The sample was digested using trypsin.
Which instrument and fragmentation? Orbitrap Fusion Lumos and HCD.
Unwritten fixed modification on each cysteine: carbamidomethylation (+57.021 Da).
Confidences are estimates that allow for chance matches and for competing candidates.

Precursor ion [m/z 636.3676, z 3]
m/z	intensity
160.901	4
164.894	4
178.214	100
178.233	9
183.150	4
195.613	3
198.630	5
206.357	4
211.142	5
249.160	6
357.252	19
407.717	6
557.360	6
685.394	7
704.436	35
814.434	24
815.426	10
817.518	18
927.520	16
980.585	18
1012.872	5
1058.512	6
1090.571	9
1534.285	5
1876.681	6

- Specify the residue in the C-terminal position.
  The residue is lysine (K).

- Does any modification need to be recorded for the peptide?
  Yes. Modification entry: a diglycine remnant of ubiquitin on K2.

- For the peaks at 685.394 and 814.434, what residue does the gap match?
  The spacing of 129.040 matches glutamate (E), whose residue mass is 129.043.

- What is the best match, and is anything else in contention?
  IK[GG]SLEEIYLFSLPIK
Match confidence: 99%

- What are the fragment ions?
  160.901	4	unassigned
164.894	4	unassigned
178.214	100	unassigned
178.233	9	unassigned
183.150	4	unassigned
195.613	3	unassigned
198.630	5	unassigned
206.357	4	unassigned
211.142	5	unassigned
249.160	6	unassigned
357.252	19	y3
407.717	6	b6^2
557.360	6	y5
685.394	7	b5
704.436	35	y6
814.434	24	b6
815.426	10	unassigned
817.518	18	y7
927.520	16	b7
980.585	18	y8
1012.872	5	unassigned
1058.512	6	unassigned
1090.571	9	b8
1534.285	5	unassigned
1876.681	6	unassigned

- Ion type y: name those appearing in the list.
  y3, y5, y6, y7 and y8.

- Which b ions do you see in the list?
  b5, b6, b7 and b8.